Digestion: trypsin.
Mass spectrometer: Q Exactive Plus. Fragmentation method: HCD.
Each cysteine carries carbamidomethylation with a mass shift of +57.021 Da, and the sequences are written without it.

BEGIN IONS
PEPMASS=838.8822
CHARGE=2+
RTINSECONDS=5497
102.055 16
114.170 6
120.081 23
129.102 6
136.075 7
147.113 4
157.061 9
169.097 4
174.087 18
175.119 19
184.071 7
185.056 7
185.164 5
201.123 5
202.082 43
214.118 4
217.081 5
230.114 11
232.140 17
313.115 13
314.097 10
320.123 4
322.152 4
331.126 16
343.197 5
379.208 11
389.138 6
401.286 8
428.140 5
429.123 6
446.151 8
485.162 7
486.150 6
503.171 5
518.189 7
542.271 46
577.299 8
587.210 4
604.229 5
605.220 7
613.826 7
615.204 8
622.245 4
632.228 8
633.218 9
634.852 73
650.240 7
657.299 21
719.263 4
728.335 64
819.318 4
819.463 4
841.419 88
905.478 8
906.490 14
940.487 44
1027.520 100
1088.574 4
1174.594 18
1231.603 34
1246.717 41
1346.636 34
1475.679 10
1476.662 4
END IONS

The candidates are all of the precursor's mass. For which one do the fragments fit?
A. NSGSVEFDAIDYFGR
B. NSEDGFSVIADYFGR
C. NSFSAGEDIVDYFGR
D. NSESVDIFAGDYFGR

B
b and y ions matched to peaks: 8 for A, 18 for B, 7 for C and 9 for D.

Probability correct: 99%
What each peak is:
- E immonium, 102.055
- F immonium, 120.081
- Y immonium, 136.075
- a2+, 174.087
- y1+, 175.119
- b2-H2O+, 184.071
- b2-NH3+, 185.056
- b2+, 202.082
- int SE, 217.081
- y2+, 232.140
- b3-H2O+, 313.115
- b3-NH3+, 314.097
- int DGF, 320.123
- b3+, 331.126
- y3+, 379.208
- b4-H2O+, 428.140
- b4-NH3+, 429.123
- b4+, 446.151
- b5-H2O+, 485.162
- b5-NH3+, 486.150
- b5+, 503.171
- y4+, 542.271
- a6+, 622.245
- b6-H2O+, 632.228
- b6-NH3+, 633.218
- b6+, 650.240
- y5+, 657.299
- b7-H2O+, 719.263
- y6+, 728.335
- b8-NH3+, 819.318
- y7+, 841.419
- y8+, 940.487
- y9+, 1027.520
- y10+, 1174.594
- y11+, 1231.603
- y12+, 1346.636
- y13+, 1475.679